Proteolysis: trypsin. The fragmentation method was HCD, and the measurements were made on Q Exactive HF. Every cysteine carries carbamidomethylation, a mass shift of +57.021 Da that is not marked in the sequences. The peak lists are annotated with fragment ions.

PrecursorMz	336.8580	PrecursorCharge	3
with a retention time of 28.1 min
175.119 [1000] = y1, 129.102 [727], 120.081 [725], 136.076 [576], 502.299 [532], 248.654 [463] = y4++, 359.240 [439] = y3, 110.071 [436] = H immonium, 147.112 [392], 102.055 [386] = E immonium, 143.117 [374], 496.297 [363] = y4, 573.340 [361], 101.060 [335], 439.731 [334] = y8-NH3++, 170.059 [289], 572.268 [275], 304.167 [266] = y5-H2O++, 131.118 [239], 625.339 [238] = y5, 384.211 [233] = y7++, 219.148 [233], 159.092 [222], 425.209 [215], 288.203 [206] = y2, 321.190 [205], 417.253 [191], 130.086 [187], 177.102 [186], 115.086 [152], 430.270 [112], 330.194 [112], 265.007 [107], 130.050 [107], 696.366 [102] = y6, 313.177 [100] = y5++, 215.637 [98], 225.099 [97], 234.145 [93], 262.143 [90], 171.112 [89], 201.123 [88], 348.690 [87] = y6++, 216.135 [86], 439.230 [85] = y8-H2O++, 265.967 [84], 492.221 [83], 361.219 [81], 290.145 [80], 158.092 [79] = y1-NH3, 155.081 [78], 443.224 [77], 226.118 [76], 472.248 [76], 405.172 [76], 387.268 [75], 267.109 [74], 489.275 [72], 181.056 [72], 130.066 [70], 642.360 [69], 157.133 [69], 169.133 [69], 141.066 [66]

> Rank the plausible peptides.
LQAAEHALR [secure]